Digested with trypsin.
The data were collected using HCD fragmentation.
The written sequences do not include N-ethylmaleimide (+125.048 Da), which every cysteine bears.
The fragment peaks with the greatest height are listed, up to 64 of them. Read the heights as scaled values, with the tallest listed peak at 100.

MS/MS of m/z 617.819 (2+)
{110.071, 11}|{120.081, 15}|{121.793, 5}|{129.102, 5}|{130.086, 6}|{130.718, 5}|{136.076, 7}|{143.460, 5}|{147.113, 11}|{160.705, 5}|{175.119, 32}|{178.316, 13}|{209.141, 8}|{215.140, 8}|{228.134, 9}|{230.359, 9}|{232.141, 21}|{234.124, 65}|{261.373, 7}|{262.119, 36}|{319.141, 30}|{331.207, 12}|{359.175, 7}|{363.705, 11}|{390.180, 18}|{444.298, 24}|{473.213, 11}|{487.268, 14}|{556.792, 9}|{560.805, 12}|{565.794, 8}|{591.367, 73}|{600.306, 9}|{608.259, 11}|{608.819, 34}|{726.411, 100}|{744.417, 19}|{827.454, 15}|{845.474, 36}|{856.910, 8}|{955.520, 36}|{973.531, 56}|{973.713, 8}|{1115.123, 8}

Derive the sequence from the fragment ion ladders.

Charge 2+ and m/z 617.819 put the neutral mass of the precursor at 1233.623 Da.

From the C-terminus, the y series, with water plus one proton (19.018) as its origin:
y1 175.119: +156.101 = R
y2 232.141: +57.022 = G
y3 331.207: +99.066 = V
y4 444.298: +113.091 = L/I
y5 591.367: +147.069 = F
y6 744.417: +153.050 = H(+15.99)
y7 845.474: +101.057 = T
y? 973.531: +128.057 = a mass that would fit Q, or A + G
Between the last y ion and the whole peptide (MH+): 261.10 = a mass that would fit F + N

b ladder (N-terminus first), start = proton (1.007):
b2 262.119: +261.112 = a mass that would fit F + N
b3 319.141: +57.022 = G
b4 390.180: +71.039 = A

Combined: [261.112]GATH[Oxidation]FLVGR. These steps give only the mass of each gap. Leu and Ile weigh the same, so both are written L.

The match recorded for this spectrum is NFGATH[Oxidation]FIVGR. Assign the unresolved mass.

NF accounts for the 261.112 gap (calc. 261.111).
The whole peptide comes to 1233.625 Da, against 1233.623 measured.

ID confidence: 0.90
What each peak is: 591.37 is y5, 234.12 is a2, 973.53 is y9, 262.12 is b2, 955.52 is y9-H2O, 845.47 is y7, 608.82 is prec-H2O²⁺, 175.12 is y1, 319.14 is b3, 444.30 is y4, 232.14 is y2, 744.42 is y6, 390.18 is b4, 120.08 is immonium F, 827.45 is y7-H2O, 487.27 is y9²⁺, 560.81 is y10²⁺, 331.21 is y3, 110.07 is immonium H, 473.21 is b5-H2O